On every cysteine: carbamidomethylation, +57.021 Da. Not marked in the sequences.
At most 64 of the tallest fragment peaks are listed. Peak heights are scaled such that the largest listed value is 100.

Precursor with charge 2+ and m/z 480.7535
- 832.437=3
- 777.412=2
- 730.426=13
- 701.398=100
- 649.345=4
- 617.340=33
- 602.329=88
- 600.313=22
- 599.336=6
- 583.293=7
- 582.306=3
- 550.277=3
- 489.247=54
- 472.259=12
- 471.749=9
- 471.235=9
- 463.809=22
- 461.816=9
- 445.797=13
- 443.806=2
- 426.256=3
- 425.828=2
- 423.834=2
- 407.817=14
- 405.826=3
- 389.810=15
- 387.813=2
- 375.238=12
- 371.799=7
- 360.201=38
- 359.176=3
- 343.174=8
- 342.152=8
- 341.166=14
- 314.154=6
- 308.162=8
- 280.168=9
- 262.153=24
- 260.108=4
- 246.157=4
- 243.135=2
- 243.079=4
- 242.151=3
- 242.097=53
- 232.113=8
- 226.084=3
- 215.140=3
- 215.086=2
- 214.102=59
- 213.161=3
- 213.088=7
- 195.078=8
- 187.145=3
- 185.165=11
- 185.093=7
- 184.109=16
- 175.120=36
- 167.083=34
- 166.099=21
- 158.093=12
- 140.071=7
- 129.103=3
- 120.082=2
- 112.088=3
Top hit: QMVIENAR
Chance of being right: 99%
Chemical formula: C39H69N13O13S
Monoisotopic mass: 959.4859 Da
Backbone bonds with an ion: 7 of 7
From protein: Protein NPAT (NPAT, Q14207)
Protein positions: 243-250
Organism: Homo sapiens
Neutral mass: 959.492 Da
Annotated peaks: y1+ 175.120 | y2+ 246.157 | y3+ 360.201 | y4+ 489.247 | y5+ 602.329 | y6+ 701.398 | y7+ 832.437 | b2+ 260.108 | b3+ 359.176 | b4+ 472.259 | y1-NH3+ 158.093 | y3-NH3+ 343.174 | y4-H2O+ 471.235 | b2-H2O+ 242.097 | b2-NH3+ 243.079 | b3-H2O+ 341.166 | b3-NH3+ 342.152 | b5-H2O+ 583.293 | a2+ 232.113 | prec-H2O++ 471.749 | int. VI-CO 185.165 | int. VI 213.161 | int. IE-CO 215.140 | int. IE 243.135 | immonium R-NH3 112.088

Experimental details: The sample was sourced from Homo sapiens. Digested with trypsin. Fragmentation by HCD.